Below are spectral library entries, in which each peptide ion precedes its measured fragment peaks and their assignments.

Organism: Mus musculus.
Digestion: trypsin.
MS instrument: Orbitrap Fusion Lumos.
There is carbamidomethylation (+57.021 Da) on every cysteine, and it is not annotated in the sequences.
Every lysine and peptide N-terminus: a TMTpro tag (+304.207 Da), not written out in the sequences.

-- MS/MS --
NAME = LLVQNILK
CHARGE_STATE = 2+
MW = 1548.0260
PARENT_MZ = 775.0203
| peak_mz | I(rel) % | assignment |
| :-: | :-: | :-: |
| 110.071 | 20 |  |
| 120.080 | 23 |  |
| 136.075 | 14 |  |
| 159.091 | 5 |  |
| 173.149 | 6 |  |
| 175.118 | 6 |  |
| 175.156 | 4 |  |
| 181.587 | 9 |  |
| 183.149 | 3 |  |
| 185.092 | 3 |  |
| 198.086 | 3 |  |
| 200.139 | 4 | int. VQ-CO |
| 228.134 | 4 | int. VQ |
| 230.170 | 41 |  |
| 232.176 | 9 |  |
| 242.149 | 5 |  |
| 243.108 | 4 | int. QN |
| 248.193 | 4 |  |
| 305.214 | 48 | cleaved tag |
| 323.224 | 12 |  |
| 338.182 | 4 |  |
| 341.217 | 5 | int. LVQ |
| 342.177 | 6 | int. VQN |
| 346.174 | 3 |  |
| 356.192 | 5 | int. QNI |
| 388.287 | 9 |  |
| 390.303 | 34 | a1 |
| 409.282 | 4 |  |
| 410.210 | 4 |  |
| 418.298 | 100 | b1 |
| 418.319 | 5 |  |
| 420.241 | 7 |  |
| 438.218 | 6 |  |
| 438.721 | 10 |  |
| 440.283 | 4 |  |
| 451.319 | 68 | y1 |
| 455.260 | 7 | int. LVQN |
| 481.267 | 4 |  |
| 503.387 | 8 | a2 |
| 531.382 | 78 | b2 |
| 534.284 | 3 |  |
| 564.403 | 44 | y2 |
| 602.454 | 7 | a3 |
| 618.378 | 5 |  |
| 630.450 | 43 | b3 |
| 647.476 | 5 |  |
| 677.487 | 15 | y3 |
| 681.351 | 11 |  |
| 758.508 | 23 | b4 |
| 791.530 | 18 | y4 |
| 844.556 | 6 | a5 |
| 872.550 | 35 | b5 |
| 901.578 | 4 |  |
| 902.563 | 10 | y5-NH3 |
| 919.587 | 13 | y5 |
| 957.641 | 7 | a6 |
| 985.634 | 26 | b6 |
| 1018.654 | 10 | y6 |
| 1098.719 | 10 | b7 |
| 1131.740 | 6 | y7 |
| 1244.821 | 5 |  |
| 1319.866 | 4 |  |
| 1389.891 | 6 |  |
| 1391.905 | 50 |  |
Match confidence: secure, 99%

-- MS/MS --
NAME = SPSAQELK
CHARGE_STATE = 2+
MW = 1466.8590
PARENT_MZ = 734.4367
| peak_mz | I(rel) % | assignment |
| :-: | :-: | :-: |
| 110.071 | 3 |  |
| 158.092 | 5 |  |
| 173.092 | 3 |  |
| 173.149 | 4 |  |
| 175.119 | 29 |  |
| 181.587 | 3 |  |
| 201.087 | 5 |  |
| 230.170 | 25 |  |
| 232.177 | 4 |  |
| 238.118 | 3 | int. PSA-H2O |
| 248.193 | 3 |  |
| 256.129 | 3 | int. PSA |
| 258.108 | 3 |  |
| 269.124 | 3 | int. SAQ-H2O |
| 287.134 | 3 | int. SAQ |
| 304.161 | 3 |  |
| 305.214 | 24 | cleaved tag |
| 329.145 | 3 | int. AQE |
| 358.172 | 4 |  |
| 364.251 | 11 | a1 |
| 375.198 | 8 |  |
| 384.188 | 4 | int. PSAQ |
| 388.288 | 6 |  |
| 390.303 | 6 |  |
| 392.246 | 32 | b1 |
| 418.298 | 8 |  |
| 433.272 | 4 |  |
| 451.319 | 25 | y1 |
| 476.246 | 3 |  |
| 489.335 | 4 |  |
| 495.219 | 3 |  |
| 513.229 | 4 | int. PSAQE |
| 548.336 | 3 | a3 |
| 564.403 | 13 | y2 |
| 576.331 | 8 | b3 |
| 618.375 | 14 |  |
| 619.249 | 4 |  |
| 636.276 | 29 |  |
| 647.367 | 9 | b4 |
| 675.398 | 4 |  |
| 693.446 | 6 | y3 |
| 717.445 | 3 |  |
| 751.302 | 3 |  |
| 772.418 | 3 |  |
| 775.425 | 8 | b5 |
| 793.350 | 5 |  |
| 821.504 | 6 | y4 |
| 832.471 | 6 |  |
| 850.371 | 6 |  |
| 876.471 | 4 | a6 |
| 892.540 | 5 | y5 |
| 904.467 | 12 | b6 |
| 921.504 | 6 |  |
| 1017.550 | 6 | b7 |
| 1050.448 | 7 |  |
| 1076.624 | 17 | y7 |
| 1163.533 | 3 |  |
| 1163.655 | 3 |  |
| 1220.553 | 4 |  |
| 1238.575 | 5 |  |
| 1295.597 | 24 |  |
| 1307.604 | 18 |  |
| 1311.740 | 41 |  |
| 1312.620 | 100 |  |
Match confidence: secure, 99%

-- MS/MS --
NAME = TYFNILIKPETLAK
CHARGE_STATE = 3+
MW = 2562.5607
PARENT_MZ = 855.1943
| peak_mz | I(rel) % | assignment |
| :-: | :-: | :-: |
| 110.071 | 17 |  |
| 120.080 | 33 | imm(F) |
| 136.075 | 22 | imm(Y) |
| 159.091 | 10 |  |
| 173.149 | 8 |  |
| 175.118 | 20 |  |
| 181.579 | 17 |  |
| 183.112 | 7 |  |
| 183.148 | 10 |  |
| 199.107 | 7 |  |
| 211.144 | 7 |  |
| 227.102 | 10 |  |
| 230.170 | 81 |  |
| 232.176 | 17 |  |
| 262.118 | 7 |  |
| 304.210 | 8 |  |
| 305.214 | 68 | cleaved tag |
| 323.224 | 27 |  |
| 337.184 | 13 |  |
| 362.235 | 7 |  |
| 388.098 | 14 |  |
| 388.287 | 41 |  |
| 389.210 | 7 |  |
| 392.246 | 8 |  |
| 404.283 | 9 |  |
| 406.261 | 27 | b1 |
| 418.298 | 26 |  |
| 424.182 | 10 |  |
| 450.316 | 7 |  |
| 451.319 | 100 | y1 |
| 461.302 | 11 |  |
| 473.186 | 10 |  |
| 475.319 | 7 |  |
| 501.182 | 21 |  |
| 522.356 | 25 | y2 |
| 548.370 | 7 |  |
| 564.359 | 10 |  |
| 565.362 | 23 |  |
| 569.324 | 20 | b2 |
| 572.218 | 25 |  |
| 576.329 | 8 |  |
| 590.346 | 26 |  |
| 604.363 | 8 |  |
| 617.394 | 7 |  |
| 635.439 | 7 | y3 |
| 688.433 | 8 |  |
| 703.429 | 20 |  |
| 707.373 | 7 |  |
| 716.392 | 26 | b3 |
| 736.488 | 9 | y4 |
| 797.434 | 9 |  |
| 800.420 | 7 |  |
| 801.500 | 13 | b8++ |
| 830.435 | 74 | b4 |
| 839.455 | 8 |  |
| 943.519 | 52 | b5 |
| 960.459 | 7 |  |
| 962.582 | 55 | y6 |
| 1056.604 | 44 | b6 |
| 1144.611 | 28 |  |
| 1169.685 | 10 | b7 |
| 1549.873 | 21 |  |
| 1551.892 | 9 |  |
| 1553.884 | 88 |  |
Match confidence: secure, 99%

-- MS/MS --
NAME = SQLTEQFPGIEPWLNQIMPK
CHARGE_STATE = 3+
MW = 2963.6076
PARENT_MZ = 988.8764
| peak_mz | I(rel) % | assignment |
| :-: | :-: | :-: |
| 120.081 | 14 | imm(F) |
| 136.076 | 6 |  |
| 155.081 | 11 | int. PG |
| 159.091 | 35 | imm(W) |
| 175.119 | 6 |  |
| 183.149 | 3 |  |
| 197.128 | 4 |  |
| 212.103 | 3 |  |
| 230.170 | 12 |  |
| 240.170 | 5 |  |
| 243.108 | 6 | int. NQ |
| 256.129 | 6 |  |
| 256.144 | 12 | int. PW-CO |
| 268.165 | 8 | int. PGI |
| 284.139 | 25 | int. PW |
| 305.214 | 12 | cleaved tag |
| 315.118 | 3 |  |
| 327.203 | 3 |  |
| 355.197 | 6 |  |
| 356.192 | 6 | int. LNQ |
| 358.717 | 3 |  |
| 388.287 | 7 |  |
| 392.246 | 6 | b1 |
| 395.171 | 6 |  |
| 397.207 | 13 | int. PGIE |
| 397.224 | 3 | int. PWL |
| 418.298 | 3 |  |
| 451.319 | 40 | y1 |
| 491.312 | 3 |  |
| 502.293 | 4 | b2-H2O |
| 511.265 | 3 | int. PWLN |
| 520.304 | 16 | b2 |
| 548.373 | 100 | y2 |
| 569.807 | 4 |  |
| 590.382 | 5 |  |
| 605.394 | 4 | a3 |
| 622.298 | 4 |  |
| 633.388 | 17 | b3 |
| 639.324 | 9 | int. PWLNQ |
| 679.412 | 31 | y3 |
| 716.424 | 4 | b4-H2O |
| 723.377 | 14 |  |
| 734.435 | 17 | b4 |
| 745.514 | 4 |  |
| 792.497 | 7 | y4 |
| 834.492 | 9 |  |
| 845.468 | 5 | b5-H2O |
| 863.477 | 23 | b5 |
| 880.502 | 4 |  |
| 881.508 | 4 |  |
| 895.425 | 14 |  |
| 963.539 | 8 | a6 |
| 966.461 | 7 |  |
| 967.464 | 8 |  |
| 991.535 | 46 | b6 |
| 1039.502 | 5 |  |
| 1065.530 | 6 |  |
| 1094.611 | 4 |  |
| 1110.610 | 9 | a7 |
| 1138.603 | 35 | b7 |
| 1166.576 | 10 |  |
| 1292.675 | 6 | b9 |
| 1405.766 | 5 | b10 |
| 1534.797 | 10 | b11 |
Match confidence: secure, 99%

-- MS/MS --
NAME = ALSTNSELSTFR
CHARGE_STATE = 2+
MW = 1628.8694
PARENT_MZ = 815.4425
| peak_mz | I(rel) % | assignment |
| :-: | :-: | :-: |
| 110.071 | 4 |  |
| 120.080 | 8 | imm(F) |
| 136.075 | 3 |  |
| 158.092 | 6 | y1-NH3 |
| 167.081 | 2 |  |
| 175.118 | 19 | y1 |
| 202.082 | 3 |  |
| 221.128 | 4 |  |
| 230.170 | 18 |  |
| 232.176 | 4 |  |
| 249.123 | 4 |  |
| 284.160 | 4 |  |
| 285.119 | 2 |  |
| 305.160 | 9 | y2-NH3 |
| 305.214 | 17 | cleaved tag |
| 312.156 | 2 |  |
| 318.144 | 3 |  |
| 322.187 | 6 | y2 |
| 323.225 | 3 |  |
| 348.256 | 11 | a1 |
| 362.235 | 5 |  |
| 376.251 | 22 | b1 |
| 406.208 | 3 | y3-NH3 |
| 428.258 | 4 |  |
| 439.748 | 3 |  |
| 448.330 | 2 |  |
| 451.320 | 12 |  |
| 456.252 | 3 |  |
| 461.341 | 2 | a2 |
| 475.318 | 6 |  |
| 489.335 | 10 | b2 |
| 493.241 | 2 | y4-NH3 |
| 501.194 | 3 |  |
| 510.266 | 5 | y4 |
| 548.299 | 12 |  |
| 575.391 | 2 |  |
| 576.366 | 6 | b3 |
| 615.264 | 3 |  |
| 623.350 | 17 | y5 |
| 677.415 | 3 | b4 |
| 689.414 | 2 |  |
| 702.374 | 6 |  |
| 752.392 | 3 | y6 |
| 791.458 | 5 | b5 |
| 818.457 | 2 |  |
| 839.423 | 6 | y7 |
| 860.478 | 3 | b6-H2O |
| 865.483 | 3 |  |
| 936.443 | 3 | y8-NH3 |
| 953.467 | 5 | y8 |
| 1007.530 | 9 | b7 |
| 1054.515 | 4 | y9 |
| 1141.545 | 10 | y10 |
| 1254.630 | 11 | y11 |
| 1325.661 | 4 |  |
| 1382.692 | 4 |  |
| 1400.711 | 7 |  |
| 1428.722 | 17 |  |
| 1437.715 | 3 |  |
| 1452.715 | 5 |  |
| 1454.729 | 21 |  |
| 1457.732 | 13 |  |
| 1472.746 | 100 |  |
| 1474.753 | 79 |  |
Match confidence: secure, 99%